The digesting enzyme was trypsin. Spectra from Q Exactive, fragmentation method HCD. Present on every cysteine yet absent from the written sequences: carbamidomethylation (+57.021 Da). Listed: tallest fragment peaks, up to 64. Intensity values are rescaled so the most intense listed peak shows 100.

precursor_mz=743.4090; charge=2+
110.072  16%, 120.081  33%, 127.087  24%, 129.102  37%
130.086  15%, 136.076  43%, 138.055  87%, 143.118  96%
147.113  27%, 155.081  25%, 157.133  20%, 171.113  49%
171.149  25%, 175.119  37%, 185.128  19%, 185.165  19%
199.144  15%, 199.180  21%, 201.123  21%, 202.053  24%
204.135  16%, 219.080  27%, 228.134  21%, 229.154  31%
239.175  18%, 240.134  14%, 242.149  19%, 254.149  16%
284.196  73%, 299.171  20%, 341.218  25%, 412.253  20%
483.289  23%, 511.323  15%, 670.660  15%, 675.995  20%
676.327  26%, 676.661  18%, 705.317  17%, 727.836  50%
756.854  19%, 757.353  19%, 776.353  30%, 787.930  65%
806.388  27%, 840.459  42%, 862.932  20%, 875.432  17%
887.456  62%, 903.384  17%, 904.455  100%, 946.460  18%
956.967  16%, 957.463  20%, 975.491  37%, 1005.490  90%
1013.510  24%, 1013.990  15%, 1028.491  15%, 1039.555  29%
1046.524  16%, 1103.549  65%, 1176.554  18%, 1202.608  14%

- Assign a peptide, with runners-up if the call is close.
  VALVGAAPAVM[Oxidation]DSLR, probability 99%

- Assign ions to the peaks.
  m/z 143.12: a(2)
m/z 171.11: b(2)
m/z 175.12: y(1)
m/z 228.13: int. VGA
m/z 240.13: int. AAP
m/z 284.20: b(3)
m/z 299.17: int. VGAA
m/z 341.22: int. ALVG
m/z 511.32: b(6)
m/z 840.46: y(8)-CH4SO
m/z 904.46: y(8)
m/z 975.49: y(9)
m/z 1039.56: y(11)-CH4SO
m/z 1046.52: y(10)
m/z 1103.55: y(11)
m/z 1202.61: y(12)